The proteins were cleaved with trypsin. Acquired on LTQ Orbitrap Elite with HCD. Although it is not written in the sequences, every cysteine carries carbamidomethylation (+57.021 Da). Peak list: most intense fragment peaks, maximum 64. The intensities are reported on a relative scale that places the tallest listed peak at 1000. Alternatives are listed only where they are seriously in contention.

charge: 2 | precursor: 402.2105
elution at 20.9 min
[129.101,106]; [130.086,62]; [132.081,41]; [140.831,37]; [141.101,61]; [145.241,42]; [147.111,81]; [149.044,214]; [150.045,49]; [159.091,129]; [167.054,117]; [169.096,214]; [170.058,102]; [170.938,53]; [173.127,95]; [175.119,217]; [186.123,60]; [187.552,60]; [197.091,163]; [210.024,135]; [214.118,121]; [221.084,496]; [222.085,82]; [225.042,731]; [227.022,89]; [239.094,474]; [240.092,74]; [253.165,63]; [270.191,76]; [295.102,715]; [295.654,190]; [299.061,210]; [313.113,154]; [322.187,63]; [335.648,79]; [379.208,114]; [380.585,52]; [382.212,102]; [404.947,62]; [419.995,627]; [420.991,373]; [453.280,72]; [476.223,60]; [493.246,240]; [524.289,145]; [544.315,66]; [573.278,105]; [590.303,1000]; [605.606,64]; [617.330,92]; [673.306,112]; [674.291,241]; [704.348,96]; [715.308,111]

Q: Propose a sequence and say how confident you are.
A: VNPNGFR, high

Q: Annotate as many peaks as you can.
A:
175.119: y1
186.123: a2
197.091: b2-17
214.118: b2
295.654: y5^2
322.187: y2
379.208: y3
476.223: y4-17
493.246: y4
573.278: y5-17
590.303: y5
704.348: y6

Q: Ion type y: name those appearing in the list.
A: y1, y2, y3, y4, y5 and y6.

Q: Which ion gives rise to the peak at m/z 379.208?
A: mz=379.208; ion=y3; description=the last 3 residues (GFR), charge 1+